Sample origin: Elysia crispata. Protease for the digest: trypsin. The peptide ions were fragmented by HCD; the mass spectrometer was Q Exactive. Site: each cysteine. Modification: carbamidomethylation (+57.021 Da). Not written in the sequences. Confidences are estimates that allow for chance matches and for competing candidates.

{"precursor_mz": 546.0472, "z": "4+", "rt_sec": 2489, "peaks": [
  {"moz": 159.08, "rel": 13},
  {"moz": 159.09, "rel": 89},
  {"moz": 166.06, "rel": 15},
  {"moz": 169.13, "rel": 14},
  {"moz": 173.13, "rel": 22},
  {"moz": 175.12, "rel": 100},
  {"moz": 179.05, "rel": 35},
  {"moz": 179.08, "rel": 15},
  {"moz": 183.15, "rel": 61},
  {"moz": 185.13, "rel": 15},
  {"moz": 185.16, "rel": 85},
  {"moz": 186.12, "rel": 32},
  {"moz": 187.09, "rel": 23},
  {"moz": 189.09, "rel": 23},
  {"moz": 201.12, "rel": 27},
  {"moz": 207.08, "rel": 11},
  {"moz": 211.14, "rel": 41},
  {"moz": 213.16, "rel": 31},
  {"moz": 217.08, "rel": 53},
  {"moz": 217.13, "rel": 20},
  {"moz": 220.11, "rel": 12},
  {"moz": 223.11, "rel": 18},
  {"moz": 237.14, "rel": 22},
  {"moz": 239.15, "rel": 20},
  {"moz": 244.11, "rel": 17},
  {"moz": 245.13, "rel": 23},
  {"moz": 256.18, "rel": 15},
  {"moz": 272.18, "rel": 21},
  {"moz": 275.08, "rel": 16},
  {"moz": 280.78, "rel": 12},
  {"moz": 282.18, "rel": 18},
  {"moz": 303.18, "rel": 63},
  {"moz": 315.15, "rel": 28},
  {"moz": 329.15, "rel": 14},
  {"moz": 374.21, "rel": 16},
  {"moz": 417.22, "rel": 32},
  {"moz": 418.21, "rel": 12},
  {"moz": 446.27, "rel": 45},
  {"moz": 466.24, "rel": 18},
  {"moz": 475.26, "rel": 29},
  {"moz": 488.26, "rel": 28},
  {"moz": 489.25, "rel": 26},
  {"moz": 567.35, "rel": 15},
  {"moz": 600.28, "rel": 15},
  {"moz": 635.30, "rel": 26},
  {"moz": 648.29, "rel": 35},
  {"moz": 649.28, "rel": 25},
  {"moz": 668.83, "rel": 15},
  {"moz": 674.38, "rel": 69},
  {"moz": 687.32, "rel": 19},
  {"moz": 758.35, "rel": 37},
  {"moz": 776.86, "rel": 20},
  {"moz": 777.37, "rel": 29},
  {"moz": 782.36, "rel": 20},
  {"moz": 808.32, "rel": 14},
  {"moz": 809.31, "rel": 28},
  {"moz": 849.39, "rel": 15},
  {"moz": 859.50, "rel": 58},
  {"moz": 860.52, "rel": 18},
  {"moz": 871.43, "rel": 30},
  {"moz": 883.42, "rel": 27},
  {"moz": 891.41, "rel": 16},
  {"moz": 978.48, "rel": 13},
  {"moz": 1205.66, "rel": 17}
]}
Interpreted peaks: {"y1": 175.12, "y6": 674.38, "y8": 859.50, "y4": 446.27, "b2": 245.13, "a2": 217.13}
What it could be:
#1 FPIAPVHSEGSTVGKEVSALR: 0.90
Monoisotopic mass: 2180.1590 Da | Error: +0.3 ppm | Bonds covered: 5 of 20 | Species: Elysia crispata | Residues whose order the peaks leave open: F1-P2, I3-V13, G14-K15, E16-V17, S18-L20